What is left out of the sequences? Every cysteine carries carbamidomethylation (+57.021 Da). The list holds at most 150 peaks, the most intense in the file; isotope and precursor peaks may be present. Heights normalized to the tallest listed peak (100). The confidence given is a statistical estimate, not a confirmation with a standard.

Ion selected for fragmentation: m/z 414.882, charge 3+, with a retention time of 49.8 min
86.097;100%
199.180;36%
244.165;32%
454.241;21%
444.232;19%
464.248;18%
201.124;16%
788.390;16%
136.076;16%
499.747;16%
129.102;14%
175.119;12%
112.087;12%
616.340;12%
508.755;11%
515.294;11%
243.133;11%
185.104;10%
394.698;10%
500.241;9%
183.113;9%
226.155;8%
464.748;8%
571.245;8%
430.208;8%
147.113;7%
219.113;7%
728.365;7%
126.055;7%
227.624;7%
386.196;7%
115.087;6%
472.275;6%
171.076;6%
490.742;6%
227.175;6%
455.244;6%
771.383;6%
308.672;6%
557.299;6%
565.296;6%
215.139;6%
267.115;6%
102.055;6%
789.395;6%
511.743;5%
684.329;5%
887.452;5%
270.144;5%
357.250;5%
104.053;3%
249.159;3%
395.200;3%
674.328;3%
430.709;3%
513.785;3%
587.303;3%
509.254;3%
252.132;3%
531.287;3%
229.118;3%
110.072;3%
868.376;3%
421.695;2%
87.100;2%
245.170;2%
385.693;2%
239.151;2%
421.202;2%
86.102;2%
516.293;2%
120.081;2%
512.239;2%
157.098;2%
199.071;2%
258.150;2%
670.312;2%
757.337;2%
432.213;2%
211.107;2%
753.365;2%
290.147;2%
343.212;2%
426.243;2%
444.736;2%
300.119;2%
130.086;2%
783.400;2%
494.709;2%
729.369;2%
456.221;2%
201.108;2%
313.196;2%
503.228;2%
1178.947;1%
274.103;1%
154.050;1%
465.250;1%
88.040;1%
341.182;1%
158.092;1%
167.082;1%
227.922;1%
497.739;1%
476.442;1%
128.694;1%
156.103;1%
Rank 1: ESVRPSDDLPK (near certain)
Molecular formula: C52H87N15O20; Bond coverage: 10 of 10; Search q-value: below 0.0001; Protein: Cysteine and histidine-rich domain-containing protein 1 (NEMVEDRAFT_v1g102256, A7S2K5); Observed mass: 1241.624 Da
Labelled peaks: y1 at 147.11, y2 at 244.17, y3 at 357.25, y4 at 472.28, y5 at 587.30, y6 at 674.33, y7 at 771.38, y7 2+ at 386.20, y8 2+ at 464.25, y9 2+ at 513.79, y10 2+ at 557.30, b9 2+ at 500.24, y1-H2O at 129.10, y1-NH3 at 130.09, y2-H2O at 226.16, b2-H2O at 199.07, b4-H2O at 454.24, b4-H2O 2+ at 227.62, b8-H2O at 868.38, a1 at 102.06, internal PSD at 300.12, internal RPSD at 456.22, immonium L/I at 86.10, immonium D at 88.04, immonium R-NH3 at 112.09, immonium L/I isotope at 87.10, y2 isotope at 245.17, b4-H2O isotope at 455.24, y8 2+ isotope at 464.75, y8 2+ 2nd isotope at 465.25

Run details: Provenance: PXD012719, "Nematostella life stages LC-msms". The biological material was derived from Nematostella vectensis. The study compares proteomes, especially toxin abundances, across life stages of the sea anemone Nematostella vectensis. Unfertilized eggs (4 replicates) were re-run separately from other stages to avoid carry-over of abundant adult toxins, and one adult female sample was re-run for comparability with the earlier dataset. The digesting enzyme was trypsin. The measurements used Q Exactive as the mass spectrometer and HCD for fragmentation.